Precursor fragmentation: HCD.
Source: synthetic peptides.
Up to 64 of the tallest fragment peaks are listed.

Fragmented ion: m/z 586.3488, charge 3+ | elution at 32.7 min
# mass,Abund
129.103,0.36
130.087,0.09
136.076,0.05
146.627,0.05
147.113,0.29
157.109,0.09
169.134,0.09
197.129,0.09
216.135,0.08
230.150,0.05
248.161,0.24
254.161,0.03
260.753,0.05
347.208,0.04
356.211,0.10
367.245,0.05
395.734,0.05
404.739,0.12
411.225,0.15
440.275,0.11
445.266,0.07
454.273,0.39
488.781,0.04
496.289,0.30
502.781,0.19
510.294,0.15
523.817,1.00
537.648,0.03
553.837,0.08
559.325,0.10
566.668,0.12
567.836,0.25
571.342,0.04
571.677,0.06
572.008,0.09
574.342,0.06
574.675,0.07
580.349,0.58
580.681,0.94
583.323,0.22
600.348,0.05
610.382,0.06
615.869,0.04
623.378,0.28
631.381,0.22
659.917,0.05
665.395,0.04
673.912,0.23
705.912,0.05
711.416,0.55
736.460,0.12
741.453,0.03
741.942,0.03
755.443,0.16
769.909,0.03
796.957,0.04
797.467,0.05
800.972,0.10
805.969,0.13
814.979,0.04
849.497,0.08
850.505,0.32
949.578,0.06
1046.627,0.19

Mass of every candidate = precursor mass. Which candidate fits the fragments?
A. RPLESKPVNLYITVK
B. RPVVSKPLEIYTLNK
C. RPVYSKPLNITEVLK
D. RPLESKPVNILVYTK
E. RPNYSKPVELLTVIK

Answer: D, RPLESKPVNILVYTK.

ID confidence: very strong, 99%
Peak assignments: y1 = 147.11; y2 = 248.16; y3 = 411.23; y4 = 510.29; y5 = 623.38; y6 = 736.46; y7 = 850.51; y8 = 949.58; y9 = 1046.63; y9^2 = 523.82; y11^2 = 631.38; y14^2 = 800.97; b2 = 254.16; b3 = 367.25; b4 = 496.29; b5 = 583.32; b6 = 711.42; b6^2 = 356.21; b7^2 = 404.74; b8^2 = 454.27; b10^2 = 567.84; b12^2 = 673.91; b13^2 = 755.44; b14^2 = 805.97; y1-H2O = 129.10; y1-NH3 = 130.09; y2-H2O = 230.15; b6-H2O^2 = 347.21; b7-H2O^2 = 395.73; b8-H2O^2 = 445.27; b9-NH3^2 = 502.78; b10-NH3^2 = 559.33; b11-NH3^2 = 615.87; b12-NH3^2 = 665.40; b14-H2O^2 = 796.96; precursor-H2O^3 = 580.35; int. PV-CO = 169.13; int. PV = 197.13; int. SK = 216.14; Y immonium = 136.08; precursor-H2O^3 M+1 = 580.68